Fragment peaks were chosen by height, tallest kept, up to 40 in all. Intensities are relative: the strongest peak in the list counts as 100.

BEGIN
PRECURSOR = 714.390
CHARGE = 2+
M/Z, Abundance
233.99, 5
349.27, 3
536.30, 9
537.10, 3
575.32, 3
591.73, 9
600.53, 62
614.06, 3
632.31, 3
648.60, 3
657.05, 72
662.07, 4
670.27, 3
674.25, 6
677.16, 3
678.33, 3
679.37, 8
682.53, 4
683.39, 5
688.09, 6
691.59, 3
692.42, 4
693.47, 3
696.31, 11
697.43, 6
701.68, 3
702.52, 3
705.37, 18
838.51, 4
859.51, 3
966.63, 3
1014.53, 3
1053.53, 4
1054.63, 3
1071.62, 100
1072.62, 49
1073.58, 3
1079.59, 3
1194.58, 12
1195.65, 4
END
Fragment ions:
| m/z | ion |
|---|---|
| 233.99 | y2 |
| 349.27 | y3 |
| 536.30 | y9²⁺ |
| 575.32 | y5 |
| 591.73 | y10-H2O²⁺ or y10-NH3²⁺ |
| 600.53 | y10²⁺ |
| 657.05 | y11²⁺ |
| 670.27 | y6-H2O |
| 705.37 | prec-H2O²⁺ |
| 966.63 | b8 |
| 1053.53 | y9-H2O |
| 1071.62 | y9 |
| 1072.62 | y9 13C |
| 1079.59 | b9 |
| 1194.58 | b10 |
| 1195.65 | b10 13C |
Hits:
* DIKPD(cam)NLLLDSK [0.40]
Neutral mass: 1426.765 Da

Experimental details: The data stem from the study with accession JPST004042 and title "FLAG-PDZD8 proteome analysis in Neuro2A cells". Taxonomy: Mus musculus. The study identifies proteins that bind PDZD8 in mouse Neuro2A cells. The FLAG-PDZD8 complex was immunopurified from cells stably expressing FLAG-PDZD8 or a control vector, separated by SDS-PAGE and analysed by shotgun proteomics; proteins found in the control were subtracted. Experimental condition: strain: Neuro2A; material: cells; extract: anti-FLAG immunoprecipitate, SDS-PAGE separated. Digestion protease: trypsin. Spectra were acquired on LTQ Orbitrap. Fragment masses are of low resolution, good to about 0.5 m/z.